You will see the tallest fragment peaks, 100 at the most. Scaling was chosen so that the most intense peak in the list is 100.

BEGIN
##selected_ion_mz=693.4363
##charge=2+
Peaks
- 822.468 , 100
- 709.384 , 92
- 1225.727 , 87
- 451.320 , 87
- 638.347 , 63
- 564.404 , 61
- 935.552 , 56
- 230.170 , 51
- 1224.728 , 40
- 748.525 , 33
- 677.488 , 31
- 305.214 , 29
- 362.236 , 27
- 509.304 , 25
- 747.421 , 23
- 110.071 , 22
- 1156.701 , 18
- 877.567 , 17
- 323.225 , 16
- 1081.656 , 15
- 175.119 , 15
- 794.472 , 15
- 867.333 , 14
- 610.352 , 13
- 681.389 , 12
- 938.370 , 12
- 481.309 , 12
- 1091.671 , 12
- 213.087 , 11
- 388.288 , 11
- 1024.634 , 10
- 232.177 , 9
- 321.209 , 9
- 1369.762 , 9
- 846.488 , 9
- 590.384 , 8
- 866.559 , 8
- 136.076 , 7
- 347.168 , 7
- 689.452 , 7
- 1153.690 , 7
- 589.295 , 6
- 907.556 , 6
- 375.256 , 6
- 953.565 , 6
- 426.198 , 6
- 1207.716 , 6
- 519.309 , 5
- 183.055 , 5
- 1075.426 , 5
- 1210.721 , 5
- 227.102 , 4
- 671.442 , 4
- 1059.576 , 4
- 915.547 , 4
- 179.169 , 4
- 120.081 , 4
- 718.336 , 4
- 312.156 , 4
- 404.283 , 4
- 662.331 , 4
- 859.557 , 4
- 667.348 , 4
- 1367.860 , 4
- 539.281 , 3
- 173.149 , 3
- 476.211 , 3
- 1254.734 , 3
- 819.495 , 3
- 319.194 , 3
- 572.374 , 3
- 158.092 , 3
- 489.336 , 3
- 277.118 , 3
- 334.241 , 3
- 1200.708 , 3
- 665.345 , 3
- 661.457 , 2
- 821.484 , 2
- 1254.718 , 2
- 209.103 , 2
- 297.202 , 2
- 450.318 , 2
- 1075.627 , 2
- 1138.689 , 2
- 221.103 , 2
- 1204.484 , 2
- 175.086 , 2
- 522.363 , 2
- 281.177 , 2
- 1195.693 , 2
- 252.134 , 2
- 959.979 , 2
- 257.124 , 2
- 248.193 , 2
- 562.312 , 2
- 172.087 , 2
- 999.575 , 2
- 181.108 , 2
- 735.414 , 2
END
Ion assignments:
mz,ion
451.32,y1 +K(+304.21)
564.40,y2 +L
677.49,y3 +L
748.53,y4 +A
877.57,y5 +E
1024.63,y6 +F
362.24,b1 +(+304.21)-G
509.30,b2 +F
638.35,b3 +E
709.38,b4 +A
822.47,b5 +L
935.55,b6 +L
859.56,y5-18
334.24,a1
481.31,a2
610.35,a3
681.39,a4
794.47,a5
907.56,a6
277.12,int FE
120.08,immonium F
305.21,cleaved tag
Possible sequences:
1. (+304.21)-GFEALLK(+304.21) (prob. 99%)
PTMs: a TMTpro tag on the N-terminus and a TMTpro tag on K7 | Elemental formula: C53[13C]14H110N10[15N]4O16 | Calculated mass: 1384.8575 Da | Precursor mass error: +0.4 ppm | Matched intensity: 54% | Bonds covered: 6 of 6 | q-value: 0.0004 | Neutral mass: 1384.858 Da

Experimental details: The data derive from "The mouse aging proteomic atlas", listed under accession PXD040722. Sample from Mus musculus. The enzyme used for digestion was trypsin. Instrument = Orbitrap Fusion Lumos.